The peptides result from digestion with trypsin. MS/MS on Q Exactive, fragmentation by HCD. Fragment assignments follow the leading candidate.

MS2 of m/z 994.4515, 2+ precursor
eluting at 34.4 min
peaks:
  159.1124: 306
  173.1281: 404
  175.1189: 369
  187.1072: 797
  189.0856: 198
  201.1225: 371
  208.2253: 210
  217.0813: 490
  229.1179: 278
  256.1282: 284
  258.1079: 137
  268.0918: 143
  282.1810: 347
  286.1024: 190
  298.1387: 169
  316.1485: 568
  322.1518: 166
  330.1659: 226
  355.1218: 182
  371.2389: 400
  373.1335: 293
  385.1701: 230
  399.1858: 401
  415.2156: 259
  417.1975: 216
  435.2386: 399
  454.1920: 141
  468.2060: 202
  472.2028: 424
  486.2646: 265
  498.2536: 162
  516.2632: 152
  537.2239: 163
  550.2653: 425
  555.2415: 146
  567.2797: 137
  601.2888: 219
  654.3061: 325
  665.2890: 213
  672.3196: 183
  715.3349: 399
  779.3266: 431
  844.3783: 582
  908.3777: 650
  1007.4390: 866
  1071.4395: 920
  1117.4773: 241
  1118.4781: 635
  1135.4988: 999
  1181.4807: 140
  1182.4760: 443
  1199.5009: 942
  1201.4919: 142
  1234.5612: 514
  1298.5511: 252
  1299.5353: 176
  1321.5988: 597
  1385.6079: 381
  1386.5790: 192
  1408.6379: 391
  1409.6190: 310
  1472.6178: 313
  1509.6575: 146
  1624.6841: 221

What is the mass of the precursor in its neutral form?
1986.888 Da. Working: subtract the proton mass 1.00728 from the m/z, then multiply by 2.

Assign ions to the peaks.
159.1124	a2
175.1189	y1
187.1072	b2
282.1810	b3-H2O
298.1387	SID-H2O internal
316.1485	SID internal
322.1518	y2
330.1659	IDT internal
371.2389	y3-CH4SO
415.2156	b4
417.1975	SIDT internal
435.2386	y3
486.2646	y4-CH4SO
498.2536	b5-H2O
516.2632	b5
550.2653	y4
601.2888	y5-CH4SO
665.2890	y5
672.3196	b7-H2O
715.3349	y6-CH4SO
779.3266	y6
844.3783	y7-CH4SO
908.3777	y7
1007.4390	y8-CH4SO
1071.4395	y8
1135.4988	y9-CH4SO
1181.4807	y9-H2O
1182.4760	y9-NH3
1199.5009	y9
1234.5612	y10-CH4SO
1298.5511	y10
1321.5988	y11-CH4SO
1385.6079	y11
1408.6379	y12-CH4SO
1472.6178	y12

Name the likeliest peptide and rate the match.
VSIDTSSVQYENDDLM[Oxidation]R
Probability: 99%